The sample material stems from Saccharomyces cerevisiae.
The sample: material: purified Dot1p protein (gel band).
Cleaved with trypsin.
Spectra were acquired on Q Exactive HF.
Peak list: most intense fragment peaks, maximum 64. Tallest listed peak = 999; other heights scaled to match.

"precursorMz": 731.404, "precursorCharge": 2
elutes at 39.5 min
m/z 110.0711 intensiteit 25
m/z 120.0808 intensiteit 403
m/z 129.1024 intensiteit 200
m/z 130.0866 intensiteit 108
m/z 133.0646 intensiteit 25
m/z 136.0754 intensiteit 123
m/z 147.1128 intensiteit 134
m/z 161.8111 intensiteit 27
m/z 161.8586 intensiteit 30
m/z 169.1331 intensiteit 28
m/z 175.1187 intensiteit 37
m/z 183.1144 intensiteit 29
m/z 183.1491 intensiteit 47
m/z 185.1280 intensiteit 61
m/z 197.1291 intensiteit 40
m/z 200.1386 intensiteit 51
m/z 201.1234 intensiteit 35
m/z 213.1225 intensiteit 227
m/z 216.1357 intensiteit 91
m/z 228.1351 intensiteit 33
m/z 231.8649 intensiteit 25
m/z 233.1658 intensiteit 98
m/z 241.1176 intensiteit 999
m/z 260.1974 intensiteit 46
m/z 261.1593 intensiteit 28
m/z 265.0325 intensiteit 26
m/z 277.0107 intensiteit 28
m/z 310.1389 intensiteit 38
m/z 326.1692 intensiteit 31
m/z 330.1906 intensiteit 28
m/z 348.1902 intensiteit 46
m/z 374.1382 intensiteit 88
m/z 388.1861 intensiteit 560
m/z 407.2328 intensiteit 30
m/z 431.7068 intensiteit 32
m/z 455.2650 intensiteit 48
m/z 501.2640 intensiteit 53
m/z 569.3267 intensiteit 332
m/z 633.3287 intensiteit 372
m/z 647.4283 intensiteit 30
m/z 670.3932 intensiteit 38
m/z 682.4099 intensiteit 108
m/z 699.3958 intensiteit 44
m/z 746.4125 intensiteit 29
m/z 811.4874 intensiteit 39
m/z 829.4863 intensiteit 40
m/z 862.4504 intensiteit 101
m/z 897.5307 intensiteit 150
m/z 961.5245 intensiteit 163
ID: (+26.02)-VDFLSKLPEM(+15.99)LK (90%)
Modified residues: an acetaldehyde adduct on the N-terminus and oxidation on M10
Share of listed intensity explained: 74%
Bonds covered: 7 of 11
Protein: Glutathione S-transferase class-mu 26 kDa isozyme (P08515)
Location: 120-131
Organism: Schistosoma japonicum
Measured neutral mass: 1460.793 Da
Order not fixed by the main ion series: V1-D2, L4-K6, P8-E9
Marked peaks:
241.1176,b2
388.1861,b3
120.0808,Imm-F
633.3287,y5
569.3267,y5-CH4SO
213.1225,a2
129.1024,y1-H2O
147.1128,y1
130.0866,y1-NH3
682.4099,y6-CH4SO
233.1658,int FL-CO
216.1357,int SK
374.1382,int PEM(+15.99)
260.1974,y2
348.1902,int FLS
829.4863,b7
201.1234,int LS
407.2328,y3
183.1144,int LS-H2O
746.4125,y6
261.1593,int FL